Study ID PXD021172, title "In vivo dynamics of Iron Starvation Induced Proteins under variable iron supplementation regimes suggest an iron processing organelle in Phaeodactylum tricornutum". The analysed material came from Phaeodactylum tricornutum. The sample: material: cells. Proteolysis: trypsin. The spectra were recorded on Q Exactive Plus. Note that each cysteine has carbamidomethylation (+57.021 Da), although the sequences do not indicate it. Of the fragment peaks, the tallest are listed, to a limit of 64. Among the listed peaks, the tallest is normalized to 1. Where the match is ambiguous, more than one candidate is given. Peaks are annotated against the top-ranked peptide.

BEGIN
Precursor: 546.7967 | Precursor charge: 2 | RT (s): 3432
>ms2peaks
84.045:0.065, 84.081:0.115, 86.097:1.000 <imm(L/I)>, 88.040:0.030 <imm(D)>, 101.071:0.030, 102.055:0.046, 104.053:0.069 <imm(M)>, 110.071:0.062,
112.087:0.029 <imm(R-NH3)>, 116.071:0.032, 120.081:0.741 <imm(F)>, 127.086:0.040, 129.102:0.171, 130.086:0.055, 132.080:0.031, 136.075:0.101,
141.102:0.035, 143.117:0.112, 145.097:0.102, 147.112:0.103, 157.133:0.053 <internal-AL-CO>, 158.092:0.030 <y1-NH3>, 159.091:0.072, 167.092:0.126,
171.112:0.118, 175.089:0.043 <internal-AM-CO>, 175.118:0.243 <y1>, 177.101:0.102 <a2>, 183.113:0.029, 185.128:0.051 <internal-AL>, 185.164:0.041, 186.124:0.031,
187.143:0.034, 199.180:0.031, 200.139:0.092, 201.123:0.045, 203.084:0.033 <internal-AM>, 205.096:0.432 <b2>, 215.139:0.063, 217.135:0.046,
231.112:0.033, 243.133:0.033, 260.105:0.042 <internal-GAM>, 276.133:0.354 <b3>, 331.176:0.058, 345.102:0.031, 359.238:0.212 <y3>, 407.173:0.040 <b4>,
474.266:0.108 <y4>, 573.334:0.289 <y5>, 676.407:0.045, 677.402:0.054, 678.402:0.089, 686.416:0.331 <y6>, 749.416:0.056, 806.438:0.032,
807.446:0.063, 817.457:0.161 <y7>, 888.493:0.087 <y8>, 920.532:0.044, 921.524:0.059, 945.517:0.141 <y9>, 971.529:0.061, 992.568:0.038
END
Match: FGAMIVDALR (very high, 99%)
PTMs: none | Formula: C49H81N13O13S | Calculated mass: 1091.5798 Da | Precursor error: -0.8 ppm | Matched intensity: 65% | Backbone bonds with an ion: 8 of 9 | Source protein: Acetyl-coa carboxylase (ACC1, B7G7S4) | Protein's organism: Phaeodactylum tricornutum | Observed mass: 1091.579 Da | Stretches of unproven order: A8-L9